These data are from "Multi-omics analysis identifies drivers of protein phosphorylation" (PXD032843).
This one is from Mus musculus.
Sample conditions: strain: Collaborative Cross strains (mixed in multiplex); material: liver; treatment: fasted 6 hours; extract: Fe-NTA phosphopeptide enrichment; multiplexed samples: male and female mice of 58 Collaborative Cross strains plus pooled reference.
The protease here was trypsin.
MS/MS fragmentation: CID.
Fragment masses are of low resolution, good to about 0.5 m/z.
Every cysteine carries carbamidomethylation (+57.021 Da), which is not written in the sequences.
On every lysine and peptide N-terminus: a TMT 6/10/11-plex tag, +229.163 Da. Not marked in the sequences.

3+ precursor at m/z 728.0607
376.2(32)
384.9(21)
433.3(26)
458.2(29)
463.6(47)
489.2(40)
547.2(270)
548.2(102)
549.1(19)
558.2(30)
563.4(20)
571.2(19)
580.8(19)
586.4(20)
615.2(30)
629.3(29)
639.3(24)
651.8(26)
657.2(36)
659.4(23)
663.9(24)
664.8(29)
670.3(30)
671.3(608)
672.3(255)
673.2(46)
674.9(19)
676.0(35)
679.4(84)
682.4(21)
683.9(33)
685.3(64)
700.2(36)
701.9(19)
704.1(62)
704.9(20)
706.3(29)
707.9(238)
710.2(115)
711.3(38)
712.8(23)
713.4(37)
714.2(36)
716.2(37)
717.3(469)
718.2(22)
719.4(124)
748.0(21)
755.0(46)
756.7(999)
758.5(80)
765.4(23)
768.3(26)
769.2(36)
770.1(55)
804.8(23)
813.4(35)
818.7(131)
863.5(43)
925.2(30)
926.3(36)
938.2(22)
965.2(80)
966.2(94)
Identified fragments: y4 (547.2); y4 M+1 (548.2); b4 (671.3); b4 M+1 (672.3); y12^2 (707.9); y13^2 (756.7); b13^2 (818.7)
Proposed peptide: QSILPPPQS(+79.97)PAPIPFQR
P(correct): 0.90
PTMs: phosphorylation on S9
Formula: C95[13C]4H158N24[15N]O28P
Theoretical neutral mass: 2181.1550 Da
Bond coverage: 3 of 16
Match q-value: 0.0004
Protein match: Epidermal growth factor receptor kinase substrate 8-like protein 2 (Eps8l2, Q99K30)
Species: Mus musculus
Order taken from the database: Q1-L4, P6-I13, P14-R17